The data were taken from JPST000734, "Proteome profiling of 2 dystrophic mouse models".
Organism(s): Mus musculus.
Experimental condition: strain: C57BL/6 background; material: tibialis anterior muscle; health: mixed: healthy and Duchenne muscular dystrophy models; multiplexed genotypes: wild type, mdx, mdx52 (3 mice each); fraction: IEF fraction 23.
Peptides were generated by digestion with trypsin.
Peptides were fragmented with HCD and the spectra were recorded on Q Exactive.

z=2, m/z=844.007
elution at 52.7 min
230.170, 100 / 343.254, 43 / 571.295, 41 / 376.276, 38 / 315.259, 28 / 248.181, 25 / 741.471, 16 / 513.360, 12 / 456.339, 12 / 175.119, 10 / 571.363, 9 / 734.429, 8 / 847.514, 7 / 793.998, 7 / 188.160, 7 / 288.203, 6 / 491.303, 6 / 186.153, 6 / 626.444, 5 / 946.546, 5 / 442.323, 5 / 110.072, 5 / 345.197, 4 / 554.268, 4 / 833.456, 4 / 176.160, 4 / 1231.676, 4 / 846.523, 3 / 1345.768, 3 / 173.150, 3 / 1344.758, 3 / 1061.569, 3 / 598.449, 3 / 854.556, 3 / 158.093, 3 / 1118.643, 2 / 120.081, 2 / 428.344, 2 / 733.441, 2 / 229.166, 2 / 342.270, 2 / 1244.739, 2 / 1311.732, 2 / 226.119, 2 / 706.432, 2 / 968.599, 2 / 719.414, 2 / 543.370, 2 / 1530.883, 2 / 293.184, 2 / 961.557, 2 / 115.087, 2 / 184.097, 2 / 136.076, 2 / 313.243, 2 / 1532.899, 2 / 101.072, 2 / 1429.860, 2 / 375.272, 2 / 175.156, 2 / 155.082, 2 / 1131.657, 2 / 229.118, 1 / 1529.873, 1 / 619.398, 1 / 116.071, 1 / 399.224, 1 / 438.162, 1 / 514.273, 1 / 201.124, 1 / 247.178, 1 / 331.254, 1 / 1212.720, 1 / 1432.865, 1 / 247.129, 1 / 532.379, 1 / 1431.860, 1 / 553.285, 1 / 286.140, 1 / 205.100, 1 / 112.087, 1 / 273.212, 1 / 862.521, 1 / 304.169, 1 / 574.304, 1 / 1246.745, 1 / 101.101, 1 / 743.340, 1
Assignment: [TMT6plex]-IIGIDINK[Succinyl]DK[TMT6plex] - 0.90
Modifications: a TMT 6/10/11-plex tag on the N-terminus, succinylation on K8 and a TMT 6/10/11-plex tag on K10 | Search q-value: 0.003 | Measured neutral mass: 1685.999 Da | Order taken from the database: none
What each peak is:
- 230.170: tag ion
- 286.140: int. GID
- 315.259: a1
- 343.254: b1
- 376.276: y1
- 399.224: int. IGID
- 428.344: a2
- 456.339: b2
- 491.303: y2
- 513.360: b3
- 598.449: a4
- 626.444: b4
- 719.414: y3
- 741.471: b5
- 833.456: y4
- 854.556: b6
- 946.546: y5
- 968.599: b7
- 1061.569: y6
- 1231.676: y8
- 1311.732: b9
- 1344.758: y9
- 1345.768: y9 isotope